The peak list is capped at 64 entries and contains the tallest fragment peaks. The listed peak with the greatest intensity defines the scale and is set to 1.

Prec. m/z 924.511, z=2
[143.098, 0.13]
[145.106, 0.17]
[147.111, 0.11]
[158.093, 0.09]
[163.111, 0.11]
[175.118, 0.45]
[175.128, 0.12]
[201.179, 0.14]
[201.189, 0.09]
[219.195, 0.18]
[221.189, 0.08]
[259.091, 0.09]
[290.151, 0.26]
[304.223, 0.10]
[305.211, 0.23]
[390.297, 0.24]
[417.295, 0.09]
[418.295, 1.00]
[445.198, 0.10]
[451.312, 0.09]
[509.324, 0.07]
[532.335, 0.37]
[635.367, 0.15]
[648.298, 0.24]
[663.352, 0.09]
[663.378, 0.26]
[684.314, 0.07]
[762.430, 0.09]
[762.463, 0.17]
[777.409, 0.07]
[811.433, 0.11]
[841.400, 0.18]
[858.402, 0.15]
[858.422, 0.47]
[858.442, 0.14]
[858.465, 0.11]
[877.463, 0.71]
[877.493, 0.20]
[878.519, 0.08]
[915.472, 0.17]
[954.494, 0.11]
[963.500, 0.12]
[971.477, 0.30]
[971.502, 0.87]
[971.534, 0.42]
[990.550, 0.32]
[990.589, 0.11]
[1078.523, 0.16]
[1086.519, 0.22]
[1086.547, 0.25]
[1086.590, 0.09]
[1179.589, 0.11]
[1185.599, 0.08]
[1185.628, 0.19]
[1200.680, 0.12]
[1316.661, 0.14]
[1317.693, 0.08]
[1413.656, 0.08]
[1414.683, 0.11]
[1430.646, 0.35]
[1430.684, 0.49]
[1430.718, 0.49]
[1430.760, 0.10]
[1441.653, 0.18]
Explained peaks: 175.12: y1 +R; 290.15: y2 +D; 648.30: y6; 858.42: y8 +PL; 971.50: y9 +L; 1086.55: y10 +D; 1185.60: y11 +V; 1316.66: y12 +M; 1430.68: y13 +N; 418.30: b1 +[iTRAQ8plex]-I; 532.34: b2 +N; 663.38: b3 +M; 762.46: b4 +V; 877.46: b5 +D; 990.55: b6 +L; 1200.68: b8 +PL; 158.09: y1-NH3; 841.40: y8-NH3; 954.49: y9-NH3; 1413.66: y13-NH3; 390.30: a1; 915.47: precursor-H2O++; 305.21: intact tag
Interpretation: [iTRAQ8plex]-INMVDLPLGATEDR
Conf.: 99%
Formula: C72[13C]7H134N21[15N]O26S
Monoisotopic mass: 1846.9766 Da
Explained intensity: 55%
Bond coverage: 9 of 13
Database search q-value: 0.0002
Precursor neutral mass: 1847.007 Da

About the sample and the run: The sample was obtained from Arachis hypogaea. Sample conditions: run type: fraction series; material: shell; extract: high-pH reversed-phase peptide fraction; itraq channels: mixed treatment conditions. The sample was digested using trypsin. The instrument used was TripleTOF 5600.